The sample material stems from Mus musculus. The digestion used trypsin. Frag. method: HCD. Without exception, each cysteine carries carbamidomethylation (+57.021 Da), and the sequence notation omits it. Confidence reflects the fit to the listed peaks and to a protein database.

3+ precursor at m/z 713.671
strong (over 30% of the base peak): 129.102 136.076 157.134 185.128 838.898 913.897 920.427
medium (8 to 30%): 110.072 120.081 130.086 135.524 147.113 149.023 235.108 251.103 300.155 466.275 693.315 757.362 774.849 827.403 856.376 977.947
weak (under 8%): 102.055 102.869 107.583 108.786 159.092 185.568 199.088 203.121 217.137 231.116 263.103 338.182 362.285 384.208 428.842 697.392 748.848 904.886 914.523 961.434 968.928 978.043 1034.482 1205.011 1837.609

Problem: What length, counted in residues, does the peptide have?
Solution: Peptide length = 17 residues.

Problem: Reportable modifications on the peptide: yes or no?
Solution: No, none to report.

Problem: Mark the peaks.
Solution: 147.113 -> y_1 +K, 466.275 -> y_3 +YR, 827.403 -> y_6 +TME, 757.362 -> y_12^2, 838.898 -> y_13^2 +Y, 920.427 -> y_14^2 +Y, 977.947 -> y_15^2 +D, 1034.482 -> y_16^2 +L, 185.128 -> b_2 +AL, 300.155 -> b_3 +D, 129.102 -> y_1-H2O, 130.086 -> y_1-NH3, 748.848 -> y_12-NH3^2, 968.928 -> y_15-H2O^2, 157.134 -> a_2, 102.055 -> immonium E, 136.076 -> immonium Y

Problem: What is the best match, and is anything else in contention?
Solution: ALDYYMLRNGDTMEYRK
Estimated probability: 99%

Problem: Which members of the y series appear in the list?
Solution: y1, y3, y6, y12, y13, y14, y15 and y16.

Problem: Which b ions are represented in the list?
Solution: b2 and b3.

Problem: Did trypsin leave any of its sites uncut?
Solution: 2 left uncut: after R8 and R16.